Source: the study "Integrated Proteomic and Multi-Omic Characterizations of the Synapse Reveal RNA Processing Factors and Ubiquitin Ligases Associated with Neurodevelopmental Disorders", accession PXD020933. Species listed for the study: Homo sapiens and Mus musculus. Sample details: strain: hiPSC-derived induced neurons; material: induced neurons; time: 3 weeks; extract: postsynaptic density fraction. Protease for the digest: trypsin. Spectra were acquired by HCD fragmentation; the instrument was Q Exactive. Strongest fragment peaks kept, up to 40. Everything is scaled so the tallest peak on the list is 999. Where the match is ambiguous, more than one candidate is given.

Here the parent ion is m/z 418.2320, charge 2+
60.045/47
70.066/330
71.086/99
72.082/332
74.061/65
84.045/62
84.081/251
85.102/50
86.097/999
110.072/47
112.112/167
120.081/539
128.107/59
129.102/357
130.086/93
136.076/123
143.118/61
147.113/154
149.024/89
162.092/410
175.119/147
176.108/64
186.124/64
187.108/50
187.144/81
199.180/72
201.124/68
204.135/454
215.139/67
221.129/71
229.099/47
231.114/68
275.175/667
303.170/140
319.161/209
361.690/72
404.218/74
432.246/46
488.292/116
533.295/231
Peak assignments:
147.113,y1 +K
204.135,y2 +G
319.161,y3 +D
432.246,y4 +L
533.295,y5 +T
303.170,b2 +[+26.0157]-LY
404.218,b3 +T
129.102,y1-H2O
130.086,y1-NH3
186.124,y2-H2O
187.108,y2-NH3
112.112,a1
275.175,a2
187.144,internal-TL-CO
215.139,internal-TL
74.061,Imm-T
84.081,Imm-K-NH3
86.097,Imm-L/I
136.076,Imm-Y
Assignment: [+26.0157]-LYTLDGK (prob. 85%)
Modified residues: an acetaldehyde adduct on the N-terminus
Theoretical neutral mass: 834.4487 Da
Matched intensity: 60%
Bonds covered: 5 of 6
Neutral mass: 834.449 Da